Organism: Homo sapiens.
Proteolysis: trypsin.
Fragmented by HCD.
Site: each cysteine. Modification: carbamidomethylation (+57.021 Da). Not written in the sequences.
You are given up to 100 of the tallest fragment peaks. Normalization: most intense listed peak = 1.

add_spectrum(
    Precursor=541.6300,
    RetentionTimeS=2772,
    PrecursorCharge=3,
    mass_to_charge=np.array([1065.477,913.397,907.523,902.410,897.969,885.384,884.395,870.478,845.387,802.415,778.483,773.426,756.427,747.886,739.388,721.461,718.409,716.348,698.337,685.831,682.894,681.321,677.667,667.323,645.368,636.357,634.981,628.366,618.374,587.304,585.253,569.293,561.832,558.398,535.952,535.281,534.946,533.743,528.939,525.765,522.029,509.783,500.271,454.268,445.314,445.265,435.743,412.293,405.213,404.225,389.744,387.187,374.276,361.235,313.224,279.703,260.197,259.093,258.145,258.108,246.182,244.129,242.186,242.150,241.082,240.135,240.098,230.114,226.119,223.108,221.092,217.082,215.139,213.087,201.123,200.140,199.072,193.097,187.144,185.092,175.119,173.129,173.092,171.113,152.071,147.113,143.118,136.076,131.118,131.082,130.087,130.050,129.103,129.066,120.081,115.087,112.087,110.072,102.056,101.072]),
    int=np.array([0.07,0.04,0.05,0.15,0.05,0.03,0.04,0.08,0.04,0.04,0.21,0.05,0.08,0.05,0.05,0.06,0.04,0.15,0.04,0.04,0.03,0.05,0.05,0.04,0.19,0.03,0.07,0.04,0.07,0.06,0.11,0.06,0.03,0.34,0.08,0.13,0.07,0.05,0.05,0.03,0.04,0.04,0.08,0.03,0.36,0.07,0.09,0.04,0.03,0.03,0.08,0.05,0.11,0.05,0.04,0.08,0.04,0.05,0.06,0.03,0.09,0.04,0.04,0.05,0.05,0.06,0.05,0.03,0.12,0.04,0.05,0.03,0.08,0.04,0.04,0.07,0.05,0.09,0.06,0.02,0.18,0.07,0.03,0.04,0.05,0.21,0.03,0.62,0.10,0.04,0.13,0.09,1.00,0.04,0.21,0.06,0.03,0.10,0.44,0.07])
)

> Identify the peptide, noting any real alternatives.
KEELSEEGYLAKVK [0.90]

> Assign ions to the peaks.
y1 147.113, y2 246.182, y3 374.276, y4 445.314, y5 558.398, y5(2+) 279.703, y6 721.461, y6(2+) 361.235, y7 778.483, y7(2+) 389.744, y8 907.523, y8(2+) 454.268, y13(2+) 747.886, b2 258.145, b3 387.187, b4 500.271, b5 587.304, b6 716.348, b7 845.387, b8 902.410, b9 1065.477, y1-18 129.103, y1-17 130.087, y8-18(2+) 445.265, y9-18(2+) 509.783, b2-18 240.135, b3-18(2+) 185.092, b5-18 569.293, b6-18 698.337, b8-18 884.395, b8-17 885.384, parent-17(3+) 535.952, internal LS-28 173.129, internal GY-28 193.097, internal SE-18 199.072, internal AK 200.140, internal LS 201.123, internal SE 217.082, internal GY 221.092, internal EE-18 241.082, internal EE 259.093, internal LAK 313.224, internal GYLA 405.213, internal LAKV 412.293, Imm-E 102.056, Imm-Y 136.076

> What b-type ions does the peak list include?
b2, b3, b4, b5, b6, b7, b8 and b9.

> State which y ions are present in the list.
y1, y2, y3, y4, y5, y6, y7, y8 and y13.